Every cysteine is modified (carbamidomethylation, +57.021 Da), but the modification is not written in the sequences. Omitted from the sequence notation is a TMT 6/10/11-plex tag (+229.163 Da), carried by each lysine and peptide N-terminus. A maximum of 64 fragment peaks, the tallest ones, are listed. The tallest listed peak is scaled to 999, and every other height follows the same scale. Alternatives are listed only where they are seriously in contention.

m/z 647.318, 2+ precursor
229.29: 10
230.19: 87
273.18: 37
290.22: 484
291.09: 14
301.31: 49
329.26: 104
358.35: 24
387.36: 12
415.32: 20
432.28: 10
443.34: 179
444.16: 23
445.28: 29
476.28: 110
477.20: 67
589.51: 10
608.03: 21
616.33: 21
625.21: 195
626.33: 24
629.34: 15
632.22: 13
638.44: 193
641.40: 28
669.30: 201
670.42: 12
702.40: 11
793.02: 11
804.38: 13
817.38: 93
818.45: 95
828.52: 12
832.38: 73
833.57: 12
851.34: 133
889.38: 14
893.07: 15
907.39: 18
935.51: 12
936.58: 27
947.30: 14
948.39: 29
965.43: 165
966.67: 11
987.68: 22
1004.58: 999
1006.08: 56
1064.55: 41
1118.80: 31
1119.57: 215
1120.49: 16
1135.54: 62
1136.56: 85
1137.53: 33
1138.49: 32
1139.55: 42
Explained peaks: 290.22 = y2, 625.21 = y5, 851.34 = y7, 965.43 = y8, 329.26 = b1, 443.34 = b2, 669.30 = b4, 832.38 = b5, 1004.58 = b7, 1119.57 = b8, 273.18 = y2-NH3, 445.28 = y4-NH3, 948.39 = y8-NH3, 301.31 = a1, 641.40 = a4, 638.44 = prec-H2O^2, 626.33 = y5+i, 670.42 = b4+i, 833.57 = b5+i, 1120.49 = b8+i
Rank 1: VNPEYGDDR
Chance of being right: 0.99
Other contenders: none in contention
Modifications: only the fixed ones; Share of listed intensity explained: 72%; Measured neutral mass: 1292.621 Da; Order not shown by the fragments: P3-E4, G6-D7

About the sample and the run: The sample is from Paratrimastix pyriformis. Sample details: material: cells; tmt channels: differential centrifugation subcellular fractions (LOPIT). The protease here was trypsin. The instrument in this experiment was Orbitrap Fusion; ions were fragmented by CID. Fragment masses are of low resolution, good to about 0.5 m/z.